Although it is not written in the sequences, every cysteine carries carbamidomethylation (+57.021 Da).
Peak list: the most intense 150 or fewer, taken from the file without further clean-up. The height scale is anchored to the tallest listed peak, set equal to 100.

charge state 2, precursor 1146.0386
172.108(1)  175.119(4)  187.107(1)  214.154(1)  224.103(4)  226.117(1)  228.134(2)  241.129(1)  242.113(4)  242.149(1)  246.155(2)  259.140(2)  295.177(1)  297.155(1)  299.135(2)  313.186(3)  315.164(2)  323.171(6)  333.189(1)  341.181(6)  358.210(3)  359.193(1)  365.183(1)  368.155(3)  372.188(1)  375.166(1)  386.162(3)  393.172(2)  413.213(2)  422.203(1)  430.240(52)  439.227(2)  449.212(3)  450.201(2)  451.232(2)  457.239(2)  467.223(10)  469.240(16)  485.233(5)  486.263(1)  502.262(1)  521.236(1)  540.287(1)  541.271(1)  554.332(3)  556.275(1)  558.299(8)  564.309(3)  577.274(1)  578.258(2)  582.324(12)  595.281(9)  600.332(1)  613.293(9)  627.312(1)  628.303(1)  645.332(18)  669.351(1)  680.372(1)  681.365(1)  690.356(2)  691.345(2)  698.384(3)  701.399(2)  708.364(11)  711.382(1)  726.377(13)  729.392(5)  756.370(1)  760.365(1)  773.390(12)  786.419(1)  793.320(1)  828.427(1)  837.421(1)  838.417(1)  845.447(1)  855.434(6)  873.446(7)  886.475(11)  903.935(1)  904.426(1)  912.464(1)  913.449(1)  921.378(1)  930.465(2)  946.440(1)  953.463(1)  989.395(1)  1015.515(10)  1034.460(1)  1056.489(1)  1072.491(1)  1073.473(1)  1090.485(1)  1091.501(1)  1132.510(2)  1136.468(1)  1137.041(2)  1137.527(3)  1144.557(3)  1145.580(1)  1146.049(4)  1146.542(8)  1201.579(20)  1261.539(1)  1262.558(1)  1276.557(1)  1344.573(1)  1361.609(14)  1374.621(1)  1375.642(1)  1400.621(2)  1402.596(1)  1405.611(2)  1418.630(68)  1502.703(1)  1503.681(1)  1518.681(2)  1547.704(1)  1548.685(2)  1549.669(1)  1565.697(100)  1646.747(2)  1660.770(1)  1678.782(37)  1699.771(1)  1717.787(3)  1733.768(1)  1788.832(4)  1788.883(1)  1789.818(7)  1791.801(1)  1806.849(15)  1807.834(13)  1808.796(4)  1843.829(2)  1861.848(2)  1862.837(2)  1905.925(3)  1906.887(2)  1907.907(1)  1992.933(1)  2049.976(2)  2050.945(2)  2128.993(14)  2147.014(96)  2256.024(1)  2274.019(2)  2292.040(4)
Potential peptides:
#1 GSPGSVQIFGCGEELQSQPSAR (very strong, 99%)
Mods: only the fixed ones; Elemental formula: C95H151N29O35S; Calculated monoisotopic mass: 2290.0648 Da; Explained intensity: 84%; Cleavages seen: 19 of 21; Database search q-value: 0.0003; Order taken from the database: G1-S2, G12-E13
Explained peaks: 175.119 = y1 +R | 246.155 = y2 +A | 333.189 = y3 +S | 430.240 = y4 +P | 558.299 = y5 +Q | 645.332 = y6 +S | 773.390 = y7 +Q | 886.475 = y8 +L | 1015.515 = y9 +E | 1201.579 = y11 +GE | 1361.609 = y12 +C | 1418.630 = y13 +G | 1565.697 = y14 +F | 1678.782 = y15 +I | 1806.849 = y16 +Q | 903.935 = y16²⁺ | 1905.925 = y17 +V | 953.463 = y17²⁺ | 1992.933 = y18 +S | 2049.976 = y19 +G | 2147.014 = y20 +P | 242.113 = b3 +GSP | 299.135 = b4 +G | 386.162 = b5 +S | 485.233 = b6 +V | 613.293 = b7 +Q | 726.377 = b8 +I | 873.446 = b9 +F | 930.465 = b10 +G | 1090.485 = b11 +C | 1276.557 = b13 +GE | 1405.611 = b14 +E | 1518.681 = b15 +L | 1646.747 = b16 +Q | 1733.768 = b17 +S | 1861.848 = b18 +Q | 413.213 = y4-NH3 | 540.287 = y5-H2O | 541.271 = y5-NH3 | 627.312 = y6-H2O | 628.303 = y6-NH3 | 756.370 = y7-NH3 | 1344.573 = y12-NH3 | 1400.621 = y13-H2O | 1547.704 = y14-H2O | 1548.685 = y14-NH3 | 1660.770 = y15-H2O | 1788.832 = y16-H2O | 1789.818 = y16-NH3 | 2128.993 = y20-H2O | 224.103 = b3-H2O | 368.155 = b5-H2O | 467.223 = b6-H2O | 595.281 = b7-H2O | 708.364 = b8-H2O | 855.434 = b9-H2O | 912.464 = b10-H2O | 913.449 = b10-NH3 | 1072.491 = b11-H2O | 1073.473 = b11-NH3 | 1843.829 = b18-H2O | 457.239 = a6 | 698.384 = a8 | 845.447 = a9 | 1137.041 = parent-H2O²⁺ | 1137.527 = parent-NH3²⁺ | 187.107 = int SV | 214.154 = int QI-CO | 226.117 = int QP | 228.134 = int VQ | 242.149 = int QI | 297.155 = int SVQ-H2O | 315.164 = int SVQ | 341.181 = int PGSV | 372.188 = int GSVQ | 469.240 = int PGSVQ | 582.324 = int PGSVQI | 1862.837 = b18 iso1

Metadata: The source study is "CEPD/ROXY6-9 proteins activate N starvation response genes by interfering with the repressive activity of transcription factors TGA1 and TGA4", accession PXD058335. Sample organism: Arabidopsis thaliana. Sample details: strain: Col-0; material: root; treatment: biotin 150 µM, 1 h; extract: streptavidin pull-down of biotinylated proteins. The sample was digested using trypsin. Instrument of acquisition: Q Exactive HF. Fragments with a clear isotope pattern were recalculated as singly charged ions.